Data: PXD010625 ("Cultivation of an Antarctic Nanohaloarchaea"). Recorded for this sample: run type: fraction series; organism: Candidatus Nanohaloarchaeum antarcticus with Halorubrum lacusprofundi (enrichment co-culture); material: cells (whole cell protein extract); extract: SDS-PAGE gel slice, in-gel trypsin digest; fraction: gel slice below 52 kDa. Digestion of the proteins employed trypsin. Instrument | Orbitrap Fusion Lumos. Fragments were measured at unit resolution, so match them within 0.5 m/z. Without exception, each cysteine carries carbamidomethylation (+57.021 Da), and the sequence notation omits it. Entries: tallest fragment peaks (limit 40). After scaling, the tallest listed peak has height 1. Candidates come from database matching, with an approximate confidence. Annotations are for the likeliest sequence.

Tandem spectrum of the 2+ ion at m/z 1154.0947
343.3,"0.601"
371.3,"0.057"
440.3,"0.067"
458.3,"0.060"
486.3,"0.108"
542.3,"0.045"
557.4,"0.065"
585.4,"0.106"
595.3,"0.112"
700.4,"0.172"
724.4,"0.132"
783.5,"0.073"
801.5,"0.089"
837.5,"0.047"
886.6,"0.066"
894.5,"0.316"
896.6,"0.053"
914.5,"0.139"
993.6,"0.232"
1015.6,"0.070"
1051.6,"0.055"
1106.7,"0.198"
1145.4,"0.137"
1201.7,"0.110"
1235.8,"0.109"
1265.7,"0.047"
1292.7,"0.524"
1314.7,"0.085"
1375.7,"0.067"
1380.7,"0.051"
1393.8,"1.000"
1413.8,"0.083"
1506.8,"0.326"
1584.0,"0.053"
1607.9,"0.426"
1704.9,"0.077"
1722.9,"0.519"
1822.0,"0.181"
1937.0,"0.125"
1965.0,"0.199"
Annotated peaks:
y3 or a3: 343.3
b3: 371.3
y4-H2O: 440.3
y4: 458.3
b4: 486.3
a5: 557.4
b5: 585.4
y5: 595.3
b6: 700.4
y6: 724.4
b7-H2O: 783.5
b7: 801.5
y7: 837.5
a8: 886.6
y8: 894.5
b8-H2O: 896.6
b8: 914.5
y9: 993.6
b9: 1015.6
y10: 1106.7
precursor-H2O(2+): 1145.4
b11: 1201.7
y11: 1235.8
y12: 1292.7
b12: 1314.7
y13-H2O: 1375.7
y13: 1393.8
b13: 1413.8
y14: 1506.8
b15: 1584.0
y15: 1607.9
y16-H2O: 1704.9
y16: 1722.9
y17: 1822.0
y18: 1937.0
b18: 1965.0
Likeliest peptide: KLEDVDTITGEIVGIEHDPAR
ID confidence: 99%
Other possibilities: none
Modifications: none
Elemental formula: C99H163N27O36
Calculated mass: 2306.1754 Da
Explained intensity: 97%
Bond coverage: 16 of 20
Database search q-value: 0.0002
Order taken from the database: K1-E3, P19-R21